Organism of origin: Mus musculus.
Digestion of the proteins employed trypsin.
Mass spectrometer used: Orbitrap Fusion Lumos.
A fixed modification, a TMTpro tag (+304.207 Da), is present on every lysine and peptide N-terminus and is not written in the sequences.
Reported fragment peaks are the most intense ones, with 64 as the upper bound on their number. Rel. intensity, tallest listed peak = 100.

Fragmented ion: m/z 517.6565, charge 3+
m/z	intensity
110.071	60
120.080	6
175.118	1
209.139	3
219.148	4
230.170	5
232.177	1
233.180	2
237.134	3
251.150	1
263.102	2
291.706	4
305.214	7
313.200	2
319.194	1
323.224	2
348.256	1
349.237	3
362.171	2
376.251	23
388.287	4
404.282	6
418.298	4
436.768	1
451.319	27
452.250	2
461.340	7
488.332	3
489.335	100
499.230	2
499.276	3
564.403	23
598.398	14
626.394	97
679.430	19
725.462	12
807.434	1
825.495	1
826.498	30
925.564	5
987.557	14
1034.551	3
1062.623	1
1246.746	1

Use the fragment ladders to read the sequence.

The neutral mass calculated from the precursor m/z 517.6565 and charge 3+ is 1549.948 Da.

Starting from water plus a proton (19.018), the y series reads from the C-terminus:
y1 451.319: +432.301 = K(+304.21)
y2 564.403: +113.084 = L/I
y3 679.430: +115.027 = D
y4 826.498: +147.068 = F
y5 925.564: +99.066 = V
y6 1062.623: +137.059 = H
Last y ion to MH+: 488.33 = a gap, perhaps A + L/I, after taking off the terminal +304.21

b ions, from the N-terminus, starting at a proton (1.007):
b1 376.251: +375.244 = A with the terminal +304.21
b2 489.335: +113.084 = L/I
b3 626.394: +137.059 = H
b4 725.462: +99.068 = V
b6 987.557: +262.095 = a gap, perhaps D + F, or M + M
Gap from the last b ion to MH+ - H2O: 545.39 = a gap, perhaps K(+304.21) + L/I

The matching peptide is AIHVFDLK; 1549.948 Da is its calculated mass. Caveat: nothing in these steps tells L from I.

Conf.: very high
Peak labels:
y1 451.319
y2 564.403
y3 679.430
y4 826.498
y5 925.564
y6 1062.623
b1 376.251
b2 489.335
b3 626.394
b4 725.462
b5^2 436.768
b6 987.557
a1 348.256
a2 461.340
a3 598.398
int HV-28 209.139
int HV 237.134
int IH 251.150
int FD 263.102
int VFD 362.171
int HVFD 499.230
immonium H 110.071
immonium F 120.080
cleaved tag 305.214